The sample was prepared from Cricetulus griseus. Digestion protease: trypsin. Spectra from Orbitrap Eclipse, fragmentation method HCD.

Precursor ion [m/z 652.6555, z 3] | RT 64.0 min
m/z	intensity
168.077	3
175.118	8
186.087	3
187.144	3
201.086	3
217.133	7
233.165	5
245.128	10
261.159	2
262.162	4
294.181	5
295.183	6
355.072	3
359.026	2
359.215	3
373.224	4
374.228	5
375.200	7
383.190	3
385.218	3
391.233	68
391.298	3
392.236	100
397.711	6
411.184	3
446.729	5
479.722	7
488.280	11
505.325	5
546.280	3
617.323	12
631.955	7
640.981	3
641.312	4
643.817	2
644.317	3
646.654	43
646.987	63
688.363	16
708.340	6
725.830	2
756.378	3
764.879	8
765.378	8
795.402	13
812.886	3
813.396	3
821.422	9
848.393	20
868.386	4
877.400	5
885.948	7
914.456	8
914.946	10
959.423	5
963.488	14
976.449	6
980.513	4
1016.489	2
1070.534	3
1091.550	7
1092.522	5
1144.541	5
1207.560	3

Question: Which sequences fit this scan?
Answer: {"QGELLRDPAQC[+57.0215]AEIAER": "almost certain"}

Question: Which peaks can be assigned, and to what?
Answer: y1 175.12; y3 375.20; y4 488.28; y5 617.32; y6 688.36; y7 848.39; y8 976.45; y10 1144.54; y12 2+ 708.34; y13 2+ 764.88; y14 2+ 821.42; y15 2+ 885.95; y16 2+ 914.46; b2 186.09; b9 980.51; y8-NH3 959.42; y8-H2O 2+ 479.72; b2-H2O 168.08; b4-NH3 411.18; b7-NH3 795.40; b7-H2O 2+ 397.71; b8-NH3 2+ 446.73; b9-NH3 963.49; b10-NH3 1091.55; b10-NH3 2+ 546.28; b13-H2O 2+ 725.83; p-H2O 3+ 646.65; p-NH3 3+ 646.99; internal AE 201.09; internal LRD 385.22; y13 2+ isotope 765.38

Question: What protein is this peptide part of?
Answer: NudC domain-containing protein 1 (Nudcd1, A0A9J7GJA2), residues 365 to 381; it is shared, with other genes numbering 2.

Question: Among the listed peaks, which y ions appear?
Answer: y1, y3, y4, y5, y6, y7, y8, y10, y12, y13, y14, y15 and y16.

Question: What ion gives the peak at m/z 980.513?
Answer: The annotation at m/z 980.513 is b9, which stands for the first 9 residues (QGELLRDPA), charge 1+.